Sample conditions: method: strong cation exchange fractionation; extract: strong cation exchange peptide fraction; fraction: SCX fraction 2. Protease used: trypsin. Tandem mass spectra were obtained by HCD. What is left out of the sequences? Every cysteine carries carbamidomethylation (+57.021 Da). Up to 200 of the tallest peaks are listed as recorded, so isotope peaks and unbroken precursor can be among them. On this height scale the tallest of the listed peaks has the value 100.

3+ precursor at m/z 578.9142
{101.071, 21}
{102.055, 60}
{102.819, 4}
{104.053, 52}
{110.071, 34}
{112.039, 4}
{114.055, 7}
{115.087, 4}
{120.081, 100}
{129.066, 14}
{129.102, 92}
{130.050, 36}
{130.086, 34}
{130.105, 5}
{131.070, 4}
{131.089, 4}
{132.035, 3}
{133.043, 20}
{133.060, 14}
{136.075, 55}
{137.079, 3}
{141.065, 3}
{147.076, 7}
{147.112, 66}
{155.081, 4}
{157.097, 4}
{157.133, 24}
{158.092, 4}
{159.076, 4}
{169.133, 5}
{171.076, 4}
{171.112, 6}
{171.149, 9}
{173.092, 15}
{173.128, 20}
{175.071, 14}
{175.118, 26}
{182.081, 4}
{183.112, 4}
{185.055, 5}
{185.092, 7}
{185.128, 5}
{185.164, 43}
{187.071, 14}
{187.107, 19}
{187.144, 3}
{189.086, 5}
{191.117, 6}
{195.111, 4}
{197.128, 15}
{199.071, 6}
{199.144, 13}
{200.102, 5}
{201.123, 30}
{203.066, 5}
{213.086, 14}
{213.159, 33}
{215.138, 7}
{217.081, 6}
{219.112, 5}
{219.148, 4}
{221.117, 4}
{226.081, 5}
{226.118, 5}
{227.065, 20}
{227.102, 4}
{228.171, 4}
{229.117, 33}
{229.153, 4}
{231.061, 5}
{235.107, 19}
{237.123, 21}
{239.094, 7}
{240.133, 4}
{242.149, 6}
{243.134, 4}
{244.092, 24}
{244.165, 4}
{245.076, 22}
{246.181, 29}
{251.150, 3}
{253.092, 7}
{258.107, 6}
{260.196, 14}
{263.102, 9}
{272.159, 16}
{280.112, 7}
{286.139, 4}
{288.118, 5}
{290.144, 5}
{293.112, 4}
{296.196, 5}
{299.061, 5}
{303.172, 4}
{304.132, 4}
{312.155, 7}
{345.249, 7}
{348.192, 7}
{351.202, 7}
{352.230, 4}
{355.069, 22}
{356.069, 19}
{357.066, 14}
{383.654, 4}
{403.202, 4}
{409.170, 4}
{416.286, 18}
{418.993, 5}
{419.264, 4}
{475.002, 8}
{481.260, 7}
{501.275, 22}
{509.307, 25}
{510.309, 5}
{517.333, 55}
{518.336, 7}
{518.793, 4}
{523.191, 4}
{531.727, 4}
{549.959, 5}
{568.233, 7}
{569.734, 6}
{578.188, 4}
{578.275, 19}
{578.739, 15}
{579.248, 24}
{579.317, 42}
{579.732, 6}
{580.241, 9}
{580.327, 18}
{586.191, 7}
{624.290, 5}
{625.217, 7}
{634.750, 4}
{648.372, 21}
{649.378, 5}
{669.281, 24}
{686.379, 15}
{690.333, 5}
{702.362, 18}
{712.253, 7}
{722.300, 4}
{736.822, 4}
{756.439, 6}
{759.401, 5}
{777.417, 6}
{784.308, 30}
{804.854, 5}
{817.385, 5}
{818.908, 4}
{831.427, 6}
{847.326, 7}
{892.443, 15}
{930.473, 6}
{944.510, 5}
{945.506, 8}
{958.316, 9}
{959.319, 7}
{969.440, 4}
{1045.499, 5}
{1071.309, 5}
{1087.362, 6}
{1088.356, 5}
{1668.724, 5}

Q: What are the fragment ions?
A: 101.071 is immonium Q | 102.055 is a1 | 104.053 is immonium M | 110.071 is immonium H | 129.102 is y1-H2O | 130.050 is b1 | 130.086 is y1-NH3 | 130.105 is y1-H2O isotope | 131.089 is y1-NH3 isotope | 147.112 is y1 | 173.128 is y3++ | 217.081 is a2 | 227.065 is b2-H2O | 228.171 is y2-H2O | 229.153 is y2-NH3 | 245.076 is b2 | 246.181 is y2 | 272.159 is int TAV | 304.132 is int MTA | 345.249 is y3 | 403.202 is int MTAV | 416.286 is y4 | 517.333 is y5 | 518.336 is y5 isotope | 624.290 is y11++ | 625.217 is b5 | 648.372 is y6 | 649.378 is y6 isotope | 712.253 is b6 | 736.822 is y13-H2O++ | 759.401 is y7-H2O | 777.417 is y7 | 892.443 is y8 | 958.316 is b8 | 959.319 is b8 isotope | 1087.362 is b9 | 1088.356 is b9 isotope

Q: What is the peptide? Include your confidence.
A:
1. (+42.01)-SDQDHSMDEMTAVVK - very strong, 99%

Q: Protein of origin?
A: Transcription factor Sp1 (SP1, P08047), residues 2 to 16.

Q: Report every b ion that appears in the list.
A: b1, b2, b5, b6, b8 and b9.

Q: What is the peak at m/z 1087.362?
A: The signal at m/z 1087.362 corresponds to b9, namely the first 9 residues (SDQDHSMDE), charge 1+.

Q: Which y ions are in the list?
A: y1, y2, y3, y4, y5, y6, y7, y8 and y11.